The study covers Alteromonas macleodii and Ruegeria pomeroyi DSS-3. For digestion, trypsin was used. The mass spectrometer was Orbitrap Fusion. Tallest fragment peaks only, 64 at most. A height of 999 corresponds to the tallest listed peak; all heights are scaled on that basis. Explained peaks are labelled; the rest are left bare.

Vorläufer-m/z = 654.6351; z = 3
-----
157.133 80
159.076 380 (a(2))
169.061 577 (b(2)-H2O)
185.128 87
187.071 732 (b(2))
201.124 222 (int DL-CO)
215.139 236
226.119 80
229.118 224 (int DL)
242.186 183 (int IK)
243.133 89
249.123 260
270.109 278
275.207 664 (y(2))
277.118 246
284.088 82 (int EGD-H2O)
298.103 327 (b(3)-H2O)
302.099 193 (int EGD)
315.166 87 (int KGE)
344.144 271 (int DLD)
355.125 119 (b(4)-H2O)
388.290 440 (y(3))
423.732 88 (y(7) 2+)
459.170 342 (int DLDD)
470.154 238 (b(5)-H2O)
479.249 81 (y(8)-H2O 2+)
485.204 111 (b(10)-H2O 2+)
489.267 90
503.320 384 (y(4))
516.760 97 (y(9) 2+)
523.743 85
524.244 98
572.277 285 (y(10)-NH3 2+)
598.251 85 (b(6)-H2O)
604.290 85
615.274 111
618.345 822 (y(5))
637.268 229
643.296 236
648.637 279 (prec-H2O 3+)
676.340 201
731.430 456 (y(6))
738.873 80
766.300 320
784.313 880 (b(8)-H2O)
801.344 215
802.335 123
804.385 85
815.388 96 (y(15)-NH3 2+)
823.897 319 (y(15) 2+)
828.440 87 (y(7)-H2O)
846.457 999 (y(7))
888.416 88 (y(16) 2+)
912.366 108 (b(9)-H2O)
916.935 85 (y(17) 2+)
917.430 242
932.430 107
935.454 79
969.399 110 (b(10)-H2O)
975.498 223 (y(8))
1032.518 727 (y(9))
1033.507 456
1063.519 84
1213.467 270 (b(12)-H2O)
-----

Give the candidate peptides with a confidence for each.
EGEGDKGEQGEDLDDIKK
Confidence in the match: confident

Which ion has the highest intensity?
mz=846.457; ion=y(7); description=the last 7 residues (DLDDIKK), charge 1+